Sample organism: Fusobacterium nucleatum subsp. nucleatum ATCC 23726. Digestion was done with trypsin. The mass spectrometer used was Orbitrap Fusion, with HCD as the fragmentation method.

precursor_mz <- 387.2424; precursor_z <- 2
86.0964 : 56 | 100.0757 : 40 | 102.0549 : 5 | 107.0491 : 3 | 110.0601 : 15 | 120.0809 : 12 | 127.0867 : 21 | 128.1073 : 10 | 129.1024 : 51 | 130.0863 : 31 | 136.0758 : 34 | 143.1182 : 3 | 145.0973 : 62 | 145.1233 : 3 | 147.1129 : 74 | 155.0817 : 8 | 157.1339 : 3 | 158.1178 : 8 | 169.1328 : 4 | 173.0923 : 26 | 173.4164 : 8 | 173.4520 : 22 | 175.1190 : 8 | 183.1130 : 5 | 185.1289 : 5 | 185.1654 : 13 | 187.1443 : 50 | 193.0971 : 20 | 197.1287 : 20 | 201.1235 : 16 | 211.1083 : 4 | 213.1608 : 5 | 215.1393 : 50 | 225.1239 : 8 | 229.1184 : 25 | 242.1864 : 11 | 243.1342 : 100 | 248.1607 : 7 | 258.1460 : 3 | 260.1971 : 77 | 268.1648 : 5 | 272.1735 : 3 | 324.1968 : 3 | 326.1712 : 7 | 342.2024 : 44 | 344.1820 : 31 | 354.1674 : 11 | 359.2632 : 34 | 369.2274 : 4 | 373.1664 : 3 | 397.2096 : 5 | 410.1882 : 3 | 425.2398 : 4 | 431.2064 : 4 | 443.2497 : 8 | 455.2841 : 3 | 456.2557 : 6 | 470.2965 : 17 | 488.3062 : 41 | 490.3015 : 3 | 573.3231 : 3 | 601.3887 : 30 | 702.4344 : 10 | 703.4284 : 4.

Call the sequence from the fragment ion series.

Since the precursor at m/z 387.2424 has charge 2+, its neutral mass is 772.470 Da.

y ions, from the C-terminus, starting at water plus a proton (19.018):
y1 147.1129: +128.0951 = K
y2 260.1971: +113.0842 = L/I
y3 359.2632: +99.0661 = V
y4 488.3062: +129.0430 = E
y5 601.3887: +113.0825 = L/I
y6 702.4344: +101.0457 = T
From the final y ion to the whole peptide (MH+): 71.04 = A

ATLEVLK matches; calculated mass 772.469 Da. The masses do not tell L from I, so that choice is not read from the ladders.

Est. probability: 99%
Peak annotations: 86.0964 = imm. L/I, 102.0549 = imm. E, 129.1024 = y1-18, 130.0863 = y1-17, 145.0973 = a2, 147.1129 = y1, 155.0817 = b2-18, 173.0923 = b2, 242.1864 = y2-18, 260.1971 = y2, 268.1648 = b3-18, 326.1712 = internal TLE-18, 342.2024 = internal LEV, 344.1820 = internal TLE, 359.2632 = y3, 397.2096 = b4-18, 443.2497 = internal TLEV, 455.2841 = internal LEVL, 470.2965 = y4-18, 488.3062 = y4, 601.3887 = y5, 702.4344 = y6